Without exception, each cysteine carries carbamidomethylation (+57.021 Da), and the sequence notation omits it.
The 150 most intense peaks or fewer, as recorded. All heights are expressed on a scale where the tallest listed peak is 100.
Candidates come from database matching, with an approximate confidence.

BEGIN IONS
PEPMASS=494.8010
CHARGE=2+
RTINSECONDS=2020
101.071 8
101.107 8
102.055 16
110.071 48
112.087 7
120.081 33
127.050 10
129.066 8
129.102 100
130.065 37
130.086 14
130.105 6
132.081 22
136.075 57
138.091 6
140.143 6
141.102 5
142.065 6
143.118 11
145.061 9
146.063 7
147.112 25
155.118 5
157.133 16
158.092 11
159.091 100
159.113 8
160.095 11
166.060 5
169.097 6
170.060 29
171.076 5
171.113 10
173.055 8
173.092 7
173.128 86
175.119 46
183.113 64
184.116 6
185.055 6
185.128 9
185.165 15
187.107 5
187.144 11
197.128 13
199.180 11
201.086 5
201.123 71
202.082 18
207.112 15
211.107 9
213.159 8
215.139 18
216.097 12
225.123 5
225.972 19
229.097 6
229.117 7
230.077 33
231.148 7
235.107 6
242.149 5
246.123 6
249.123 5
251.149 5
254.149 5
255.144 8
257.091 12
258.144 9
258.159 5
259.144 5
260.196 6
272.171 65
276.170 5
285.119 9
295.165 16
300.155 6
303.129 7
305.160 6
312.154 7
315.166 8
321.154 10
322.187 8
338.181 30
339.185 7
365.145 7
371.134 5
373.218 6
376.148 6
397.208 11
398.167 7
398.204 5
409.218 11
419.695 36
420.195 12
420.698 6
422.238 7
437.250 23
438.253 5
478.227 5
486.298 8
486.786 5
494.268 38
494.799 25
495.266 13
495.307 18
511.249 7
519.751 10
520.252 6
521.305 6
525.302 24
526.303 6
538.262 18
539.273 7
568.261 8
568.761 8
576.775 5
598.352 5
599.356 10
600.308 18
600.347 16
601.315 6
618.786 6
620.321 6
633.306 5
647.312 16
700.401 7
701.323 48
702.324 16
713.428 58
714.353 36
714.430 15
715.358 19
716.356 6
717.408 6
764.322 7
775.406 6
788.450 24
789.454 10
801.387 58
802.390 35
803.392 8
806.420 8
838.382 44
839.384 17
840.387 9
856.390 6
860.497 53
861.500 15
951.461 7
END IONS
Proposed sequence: KFLNLTPR - 99%
Mods: none
Elemental formula: C46H77N13O11
Monoisotopic mass: 987.5866 Da
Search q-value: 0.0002
Order taken from the database: none
Interpreted peaks: 101.107 = a1, 112.087 = immonium R-NH3, 120.081 = immonium F, 158.092 = y1-NH3, 175.119 = y1, 255.144 = y2-NH3, 258.159 = b2-H2O, 272.171 = y2, 276.170 = b2, 373.218 = y3, 422.238 = y7-NH3²⁺, 486.298 = y4, 494.799 = precursor²⁺, 599.356 = b5-NH3, 600.347 = y5, 700.401 = b6-NH3, 713.428 = y6, 714.430 = y6 M+1, 860.497 = y7, 861.500 = y7 M+1

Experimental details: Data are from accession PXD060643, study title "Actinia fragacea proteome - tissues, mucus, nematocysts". The sample was prepared from Actinia fragacea. Sample details: material: nematocysts; extract: SDT buffer protein extract, trypsin digest. The peptides result from digestion with trypsin. Mass spectrometer: Q Exactive HF.